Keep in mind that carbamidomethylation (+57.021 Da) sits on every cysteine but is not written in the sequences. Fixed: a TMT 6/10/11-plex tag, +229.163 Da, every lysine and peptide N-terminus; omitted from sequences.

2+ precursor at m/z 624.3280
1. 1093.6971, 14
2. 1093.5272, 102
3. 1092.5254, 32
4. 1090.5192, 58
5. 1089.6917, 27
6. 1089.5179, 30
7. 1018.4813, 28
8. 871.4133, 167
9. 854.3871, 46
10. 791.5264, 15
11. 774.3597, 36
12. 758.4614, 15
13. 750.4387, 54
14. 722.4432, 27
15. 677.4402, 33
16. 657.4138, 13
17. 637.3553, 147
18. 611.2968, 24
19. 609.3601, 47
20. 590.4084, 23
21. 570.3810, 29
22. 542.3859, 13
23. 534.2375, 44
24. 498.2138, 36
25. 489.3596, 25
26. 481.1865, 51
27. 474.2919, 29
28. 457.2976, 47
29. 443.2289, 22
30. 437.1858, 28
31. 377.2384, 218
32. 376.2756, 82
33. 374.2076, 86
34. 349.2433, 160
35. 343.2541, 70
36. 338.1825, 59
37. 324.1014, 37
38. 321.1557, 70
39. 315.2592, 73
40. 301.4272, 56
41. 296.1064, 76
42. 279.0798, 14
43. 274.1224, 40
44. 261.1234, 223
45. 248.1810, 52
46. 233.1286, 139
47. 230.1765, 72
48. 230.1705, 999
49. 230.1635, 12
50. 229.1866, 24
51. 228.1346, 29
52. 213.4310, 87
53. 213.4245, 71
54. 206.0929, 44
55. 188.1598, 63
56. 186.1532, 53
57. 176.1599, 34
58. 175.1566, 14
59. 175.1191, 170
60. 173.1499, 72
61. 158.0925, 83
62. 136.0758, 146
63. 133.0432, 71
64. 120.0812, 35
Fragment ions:
ion	m/z
immonium F	120.08
immonium C(cam)	133.04
immonium Y	136.08
y1-NH3	158.09
y1	175.12
tag ion	230.17
y2-NH3	321.16
y2	338.18
a1	349.24
int. PYL	374.21
b1	377.24
int. YLC	437.19
b2	474.29
y3-NH3	481.19
y3	498.21
int. PYLC	534.24
a3	609.36
y4	611.30
b3	637.36
a4	722.44
b4	750.44
y5	774.36
y6-NH3	854.39
y6	871.41
Likeliest peptide: FPYLCYR, 99%
Chemical formula: C57[13C]4H87N12[15N]O13S; Calculated mass: 1246.6372 Da; Precursor mass error: +3.4 ppm; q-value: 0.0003; Protein: Sodium- and chloride-dependent glycine transporter 1 (Slc6a9, P28571); Protein positions: 112-118; Protein's organism: Mus musculus; Observed mass: 1246.641 Da
Looks chimeric with: INLSTLK [z=2] - y1 376.28, b2 457.30, y2 489.36, b3 570.38, y3 590.41, b4 657.41, y4 677.44, b5 758.46

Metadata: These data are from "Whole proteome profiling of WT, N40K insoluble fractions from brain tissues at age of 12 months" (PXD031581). The sample under study is from Mus musculus. Recorded for this sample: run type: fraction series; material: hippocampus; time: 12 months of age; extract: RIPA-insoluble fraction (8 M urea, 2% SDS); tmt mix: wild type and N40K transgenic; fraction: 34. Proteins were cut into peptides with trypsin. The instrument was Q Exactive HF, and the fragmentation method was HCD.